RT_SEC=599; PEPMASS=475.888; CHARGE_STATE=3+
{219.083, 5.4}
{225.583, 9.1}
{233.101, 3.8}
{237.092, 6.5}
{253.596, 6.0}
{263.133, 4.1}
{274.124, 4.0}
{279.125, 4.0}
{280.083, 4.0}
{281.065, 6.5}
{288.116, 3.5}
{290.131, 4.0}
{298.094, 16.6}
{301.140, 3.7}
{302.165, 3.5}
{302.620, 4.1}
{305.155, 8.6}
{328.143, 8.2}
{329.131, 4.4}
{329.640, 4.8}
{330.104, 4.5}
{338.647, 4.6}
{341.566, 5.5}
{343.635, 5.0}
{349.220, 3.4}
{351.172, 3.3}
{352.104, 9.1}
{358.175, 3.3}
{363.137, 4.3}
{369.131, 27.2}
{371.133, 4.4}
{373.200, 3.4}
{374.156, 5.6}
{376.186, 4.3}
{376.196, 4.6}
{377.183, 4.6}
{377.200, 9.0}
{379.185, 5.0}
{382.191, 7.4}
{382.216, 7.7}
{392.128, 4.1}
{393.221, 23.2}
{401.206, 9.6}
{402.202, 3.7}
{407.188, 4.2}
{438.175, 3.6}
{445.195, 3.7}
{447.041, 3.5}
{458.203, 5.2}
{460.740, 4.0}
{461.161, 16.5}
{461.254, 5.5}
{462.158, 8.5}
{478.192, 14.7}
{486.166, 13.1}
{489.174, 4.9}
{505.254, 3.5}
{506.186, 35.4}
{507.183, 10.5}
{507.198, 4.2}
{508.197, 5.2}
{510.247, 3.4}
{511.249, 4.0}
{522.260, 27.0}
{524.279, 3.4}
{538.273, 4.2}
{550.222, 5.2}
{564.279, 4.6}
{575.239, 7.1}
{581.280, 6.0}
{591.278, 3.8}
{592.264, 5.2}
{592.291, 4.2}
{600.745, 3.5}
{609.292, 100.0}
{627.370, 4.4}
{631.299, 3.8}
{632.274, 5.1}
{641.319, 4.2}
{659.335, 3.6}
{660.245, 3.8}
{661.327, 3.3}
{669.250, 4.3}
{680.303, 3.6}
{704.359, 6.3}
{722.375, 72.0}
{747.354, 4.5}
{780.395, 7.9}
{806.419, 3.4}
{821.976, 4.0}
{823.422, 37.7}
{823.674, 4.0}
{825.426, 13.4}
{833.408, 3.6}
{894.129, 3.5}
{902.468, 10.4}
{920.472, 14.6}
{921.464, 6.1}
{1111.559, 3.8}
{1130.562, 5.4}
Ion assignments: y5 609.29, y6 722.38, y7 823.42, b4 506.19, b3 369.13, y4 522.26, y3 393.22, b2 298.09, a4 478.19, y8 920.47, y8-H2O 902.47, y6-H2O 704.36, b4²⁺ 253.60, y5-NH3 592.26, b6-H2O²⁺ 343.64, y3-NH3 376.20, b2-H2O 280.08, y8²⁺ 460.74, y5-H2O 591.28, int. SEA 288.12, int. TLS 302.17
Suggested sequence: C[Carbamidomethyl]HAHPTLSEAFR
ID confidence: 99%
Theoretical neutral mass: 1424.6619 Da | Matched intensity: 50% | Cleavages seen: 8 of 11 | Order not shown by the fragments: C1-H2, A10-R12

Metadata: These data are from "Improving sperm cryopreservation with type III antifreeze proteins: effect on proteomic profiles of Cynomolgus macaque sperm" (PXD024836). Conditions of this sample: organism: Macaca fascicularis; material: sperm. Protease: trypsin. For these measurements the instrument was timsTOF Pro.